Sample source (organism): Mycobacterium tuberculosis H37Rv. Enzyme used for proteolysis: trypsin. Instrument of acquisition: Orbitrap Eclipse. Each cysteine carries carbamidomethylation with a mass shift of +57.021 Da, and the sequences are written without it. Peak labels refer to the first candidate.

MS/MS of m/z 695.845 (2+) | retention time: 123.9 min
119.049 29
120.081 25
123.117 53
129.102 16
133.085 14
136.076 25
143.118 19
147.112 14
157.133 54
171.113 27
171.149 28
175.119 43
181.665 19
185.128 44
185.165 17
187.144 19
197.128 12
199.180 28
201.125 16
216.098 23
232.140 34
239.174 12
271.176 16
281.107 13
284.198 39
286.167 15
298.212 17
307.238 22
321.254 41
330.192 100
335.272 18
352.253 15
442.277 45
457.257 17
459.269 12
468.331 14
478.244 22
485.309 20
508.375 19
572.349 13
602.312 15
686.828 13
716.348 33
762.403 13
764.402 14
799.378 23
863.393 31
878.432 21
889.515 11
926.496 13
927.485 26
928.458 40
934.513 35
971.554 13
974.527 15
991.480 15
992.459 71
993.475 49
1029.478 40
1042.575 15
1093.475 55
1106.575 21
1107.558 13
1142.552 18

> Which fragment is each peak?
175.119: y(1), 232.140: y(2), 442.277: y(4), 602.312: y(5), 716.348: y(6), 863.393: y(7), 1093.475: y(9), 185.128: b(2), 298.212: b(3), 1029.478: y(9)-CH4SO, 157.133: a(2)

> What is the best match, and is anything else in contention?
ALLTEM(ox)NCPLGR, very strong